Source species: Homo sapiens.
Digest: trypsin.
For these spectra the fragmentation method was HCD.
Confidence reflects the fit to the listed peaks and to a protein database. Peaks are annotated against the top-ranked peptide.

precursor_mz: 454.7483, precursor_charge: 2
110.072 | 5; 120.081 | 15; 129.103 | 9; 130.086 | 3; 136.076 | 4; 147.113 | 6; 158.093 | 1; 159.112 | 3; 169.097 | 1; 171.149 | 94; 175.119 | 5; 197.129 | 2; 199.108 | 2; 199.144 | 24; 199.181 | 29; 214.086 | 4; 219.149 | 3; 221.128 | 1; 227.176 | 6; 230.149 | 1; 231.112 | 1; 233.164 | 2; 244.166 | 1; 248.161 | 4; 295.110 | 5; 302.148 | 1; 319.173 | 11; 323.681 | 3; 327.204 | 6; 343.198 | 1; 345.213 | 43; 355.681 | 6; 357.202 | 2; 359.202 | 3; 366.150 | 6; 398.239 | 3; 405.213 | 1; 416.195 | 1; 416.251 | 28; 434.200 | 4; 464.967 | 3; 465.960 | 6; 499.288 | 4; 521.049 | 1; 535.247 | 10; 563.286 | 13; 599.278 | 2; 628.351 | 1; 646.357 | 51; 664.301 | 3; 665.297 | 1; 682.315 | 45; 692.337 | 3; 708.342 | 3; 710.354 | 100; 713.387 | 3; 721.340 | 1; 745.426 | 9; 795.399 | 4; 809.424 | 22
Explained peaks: 147.11 [y1+], 248.16 [y2+], 345.21 [y3+], 416.25 [y4+], 563.29 [y5+], 710.35 [y6+], 355.68 [y6++], 809.42 [y7+], 405.21 [y7++], 199.14 [b2+], 129.10 [y1-H2O+], 130.09 [y1-NH3+], 230.15 [y2-H2O+], 327.20 [y3-H2O+], 398.24 [y4-H2O+], 499.29 [y5-CH4SO+], 646.36 [y6-CH4SO+], 323.68 [y6-CH4SO++], 745.43 [y7-CH4SO+], 171.15 [a2+], 169.10 [AP internal], 199.11 [PT internal], 295.11 [FM(+15.99) internal], 366.15 [FM(+15.99)A internal], 120.08 [immonium F]
Putative peptide: VVFM(+15.99)APTK
Confidence in the match: 99%
Source protein: Fanconi anemia group M protein (FANCM, Q8IYD8); Position in protein: 137-144; Taxon: Homo sapiens; Observed mass: 907.482 Da